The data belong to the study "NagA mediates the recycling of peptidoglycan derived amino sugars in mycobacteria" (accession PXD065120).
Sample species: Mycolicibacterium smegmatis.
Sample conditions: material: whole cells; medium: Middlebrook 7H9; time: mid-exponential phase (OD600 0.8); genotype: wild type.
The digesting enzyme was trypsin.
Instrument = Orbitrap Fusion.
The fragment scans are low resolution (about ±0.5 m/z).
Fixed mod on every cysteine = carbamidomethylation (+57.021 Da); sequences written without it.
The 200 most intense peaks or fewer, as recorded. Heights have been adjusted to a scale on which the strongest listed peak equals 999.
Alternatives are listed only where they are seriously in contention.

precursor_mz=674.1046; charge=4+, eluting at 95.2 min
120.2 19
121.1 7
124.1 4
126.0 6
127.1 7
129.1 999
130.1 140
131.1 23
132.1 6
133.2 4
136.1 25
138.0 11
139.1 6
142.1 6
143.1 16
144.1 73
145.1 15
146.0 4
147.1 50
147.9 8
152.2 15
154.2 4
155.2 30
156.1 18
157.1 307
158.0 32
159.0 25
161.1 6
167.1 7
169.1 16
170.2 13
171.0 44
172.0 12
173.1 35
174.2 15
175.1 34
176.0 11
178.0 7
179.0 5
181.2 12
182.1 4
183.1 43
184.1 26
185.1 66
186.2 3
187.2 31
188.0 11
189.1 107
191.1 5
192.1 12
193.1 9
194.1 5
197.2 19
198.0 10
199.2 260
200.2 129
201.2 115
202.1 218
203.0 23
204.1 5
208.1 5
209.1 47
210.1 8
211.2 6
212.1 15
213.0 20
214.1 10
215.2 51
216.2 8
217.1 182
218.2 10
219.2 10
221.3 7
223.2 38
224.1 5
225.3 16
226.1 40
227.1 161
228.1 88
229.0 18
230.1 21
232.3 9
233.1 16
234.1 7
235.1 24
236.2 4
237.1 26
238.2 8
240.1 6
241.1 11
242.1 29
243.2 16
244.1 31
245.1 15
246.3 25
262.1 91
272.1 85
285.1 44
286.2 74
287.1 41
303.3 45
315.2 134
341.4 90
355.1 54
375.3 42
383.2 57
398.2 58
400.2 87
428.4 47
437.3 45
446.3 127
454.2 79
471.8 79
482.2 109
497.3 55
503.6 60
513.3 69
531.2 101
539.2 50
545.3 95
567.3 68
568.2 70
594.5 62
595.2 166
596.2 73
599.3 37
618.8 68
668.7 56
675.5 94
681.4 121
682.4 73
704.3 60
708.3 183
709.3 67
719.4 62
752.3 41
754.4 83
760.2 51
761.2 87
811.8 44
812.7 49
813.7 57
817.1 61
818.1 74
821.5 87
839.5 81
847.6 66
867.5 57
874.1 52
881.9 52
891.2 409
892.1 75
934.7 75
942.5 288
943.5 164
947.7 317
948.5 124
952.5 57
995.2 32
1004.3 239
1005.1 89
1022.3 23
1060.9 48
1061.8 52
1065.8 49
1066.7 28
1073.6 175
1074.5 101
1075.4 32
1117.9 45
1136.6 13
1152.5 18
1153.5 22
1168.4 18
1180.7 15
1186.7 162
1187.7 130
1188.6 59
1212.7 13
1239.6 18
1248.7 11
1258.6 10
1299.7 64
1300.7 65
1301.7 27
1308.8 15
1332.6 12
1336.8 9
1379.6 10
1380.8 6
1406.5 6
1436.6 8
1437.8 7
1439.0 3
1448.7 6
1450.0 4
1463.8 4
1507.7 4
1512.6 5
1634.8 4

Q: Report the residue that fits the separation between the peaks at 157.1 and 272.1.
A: Here the gap is 115.0, a match for aspartate (D) with its residue mass of 115.0.

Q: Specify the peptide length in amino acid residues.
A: It has 25 residues.

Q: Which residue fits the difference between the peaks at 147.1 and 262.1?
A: They sit 115.0 apart, and that matches aspartate (D) (residue mass 115.0).

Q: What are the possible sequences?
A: {"GVDTSNLLISADAHLLMPYHVAIDK": "99%"}

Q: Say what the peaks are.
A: a2 or y1-H2O at 129.1 | immonium Y at 136.1 | y1 at 147.1 | b2 at 157.1 | y2 at 262.1 | b3 at 272.1 | y3 at 375.3 | y4-H2O at 428.4 | y4 at 446.3 | y5 at 545.3 | y13++ or b15++ at 754.4 | y15++ at 847.6 | y16++ at 891.2 | y8 at 942.5 | y8 isotope at 943.5 | y17++ at 947.7 | y18++ at 1004.3 | y9 at 1073.6 | y9 isotope at 1074.5 | y10 or b12 at 1186.7 | y11 at 1299.7 | y11 isotope at 1300.7

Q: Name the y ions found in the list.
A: y1, y2, y3, y4, y5, y8, y9, y11, y15, y16, y17 and y18.

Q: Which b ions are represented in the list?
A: b2 and b3.

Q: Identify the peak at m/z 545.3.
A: At m/z 545.3: y5, corresponding to the last 5 residues (VAIDK), charge 1+.